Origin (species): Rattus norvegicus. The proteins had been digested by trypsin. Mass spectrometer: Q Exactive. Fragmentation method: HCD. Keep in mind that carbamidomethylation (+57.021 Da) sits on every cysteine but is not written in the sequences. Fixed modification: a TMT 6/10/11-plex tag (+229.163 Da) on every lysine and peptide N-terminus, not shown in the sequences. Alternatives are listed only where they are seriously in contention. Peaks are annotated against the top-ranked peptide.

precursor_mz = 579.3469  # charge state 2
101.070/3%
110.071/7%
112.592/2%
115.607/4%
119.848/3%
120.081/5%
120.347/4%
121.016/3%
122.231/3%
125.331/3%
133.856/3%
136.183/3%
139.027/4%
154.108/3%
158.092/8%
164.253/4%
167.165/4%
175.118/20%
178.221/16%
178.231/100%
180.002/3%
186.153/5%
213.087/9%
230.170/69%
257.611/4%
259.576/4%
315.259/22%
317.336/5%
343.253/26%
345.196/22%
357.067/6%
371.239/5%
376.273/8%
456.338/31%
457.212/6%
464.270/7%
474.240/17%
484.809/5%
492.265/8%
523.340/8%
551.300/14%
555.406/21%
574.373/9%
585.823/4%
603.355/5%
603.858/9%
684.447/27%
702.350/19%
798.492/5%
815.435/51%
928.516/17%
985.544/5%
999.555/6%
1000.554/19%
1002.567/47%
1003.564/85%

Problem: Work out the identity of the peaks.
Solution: 230.170 (tag ion), 815.435 (y(7)), 456.338 (b(2)), 684.447 (b(4)), 343.253 (b(1)), 315.259 (a(1)), 555.406 (b(3)), 175.118 (y(1)), 702.350 (y(6)), 474.240 (y(4)), 158.092 (y(1)-NH3), 457.212 (y(4)-NH3), 798.492 (b(5)), 101.070 (imm Q)

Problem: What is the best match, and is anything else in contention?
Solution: {"ILVENQGR": "high, 99%"}

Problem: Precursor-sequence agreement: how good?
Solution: Expected m/z 579.3456; deviation +2.2 ppm.

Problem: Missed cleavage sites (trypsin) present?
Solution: Zero missed sites.

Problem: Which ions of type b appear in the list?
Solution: b1, b2, b3, b4 and b5.

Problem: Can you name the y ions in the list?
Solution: y1, y4, y6 and y7.